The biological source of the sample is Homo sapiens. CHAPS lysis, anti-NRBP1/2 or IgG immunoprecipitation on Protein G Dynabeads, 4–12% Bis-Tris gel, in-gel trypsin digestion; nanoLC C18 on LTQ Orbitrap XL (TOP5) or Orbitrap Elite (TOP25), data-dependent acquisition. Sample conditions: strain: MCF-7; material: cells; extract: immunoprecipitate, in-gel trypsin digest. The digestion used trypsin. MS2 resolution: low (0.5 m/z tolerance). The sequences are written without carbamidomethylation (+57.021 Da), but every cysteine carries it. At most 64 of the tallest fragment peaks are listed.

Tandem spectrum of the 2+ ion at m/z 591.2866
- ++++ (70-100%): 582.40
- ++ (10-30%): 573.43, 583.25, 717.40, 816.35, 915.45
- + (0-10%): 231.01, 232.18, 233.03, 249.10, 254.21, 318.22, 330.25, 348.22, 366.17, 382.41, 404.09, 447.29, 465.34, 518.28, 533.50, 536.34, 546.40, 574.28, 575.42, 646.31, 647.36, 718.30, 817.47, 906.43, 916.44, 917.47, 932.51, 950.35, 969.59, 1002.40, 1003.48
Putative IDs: {"(+42.01)-HSVVAGGGGGEGR": "highly likely"}
Elemental formula: C47H76N18O18 | Theoretical neutral mass: 1180.5585 Da | Precursor mass error: +0.1 ppm | Share of listed intensity explained: 69% | Source protein: La-related protein 1 (LARP1, Q6PKG0) | Protein's organism: Homo sapiens | Observed mass: 1180.559 Da | Residues the ladder does not order: G6-R13
Fragment ions:
  646.31 y8
  717.40 y9
  816.35 y10
  915.45 y11
  1002.40 y12
  366.17 b3
  465.34 b4
  536.34 b5
  249.10 b2-H2O
  348.22 b3-H2O
  447.29 b4-H2O
  518.28 b5-H2O
  582.40 precursor-H2O^2+
  647.36 y8 13C
  718.30 y9 13C
  817.47 y10 13C
  916.44 y11 13C